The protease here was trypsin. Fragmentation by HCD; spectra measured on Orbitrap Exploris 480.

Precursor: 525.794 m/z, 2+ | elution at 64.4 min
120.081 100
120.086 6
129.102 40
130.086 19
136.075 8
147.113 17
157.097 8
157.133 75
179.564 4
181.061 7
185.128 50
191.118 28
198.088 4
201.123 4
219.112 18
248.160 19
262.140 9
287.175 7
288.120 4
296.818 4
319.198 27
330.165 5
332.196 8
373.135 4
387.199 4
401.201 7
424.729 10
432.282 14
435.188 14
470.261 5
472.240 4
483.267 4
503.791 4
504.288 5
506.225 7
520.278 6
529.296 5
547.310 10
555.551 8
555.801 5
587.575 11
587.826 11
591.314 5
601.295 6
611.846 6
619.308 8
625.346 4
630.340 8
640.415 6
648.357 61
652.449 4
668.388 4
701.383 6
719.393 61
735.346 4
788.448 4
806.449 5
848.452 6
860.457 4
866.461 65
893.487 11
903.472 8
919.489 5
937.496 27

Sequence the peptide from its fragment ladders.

The precursor, m/z 525.794 with charge state 2+, has neutral mass 1049.573 Da.

y ladder (C-terminus first), start = water + proton (19.018):
y1 147.113: +128.095 = K
y2 248.160: +101.047 = T
y3 319.198: +71.038 = A
y4 432.282: +113.084 = L/I
y5 547.310: +115.028 = D
y6 648.357: +101.047 = T
y7 719.393: +71.036 = A
y8 866.461: +147.068 = F
y9 937.496: +71.035 = A
How far from the last y ion to MH+? 113.08 = L/I

Stepping through the b ions from the N-terminus, beginning from a proton (1.007):
b2 185.128: +184.121 = a gap consistent with A + L/I
b3 332.196: +147.068 = F
b? 619.308: +287.112 = a gap consistent with T + W

Peptide: LAFATDIATK | calculated mass: 1049.576 Da. The masses do not tell L from I, so that choice is not read from the ladders.

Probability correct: 99%
Identified fragments:
ion	m/z
imm(F)	120.081
y1-H2O	129.102
y1-NH3	130.086
y1	147.113
a2	157.133
b2	185.128
internal AF-CO	191.118
internal AF	219.112
y2	248.160
internal ATD	288.120
y3	319.198
internal TDI	330.165
b3	332.196
internal ATDI	401.201
y8-H2O²⁺	424.729
y4	432.282
internal FATD	435.188
y5-H2O	529.296
y5	547.310
a6	591.314
b6-H2O	601.295
b6	619.308
y6-H2O	630.340
y6	648.357
y7-H2O	701.383
y7	719.393
y8-H2O	848.452
y8	866.461
y9-H2O	919.489
y9	937.496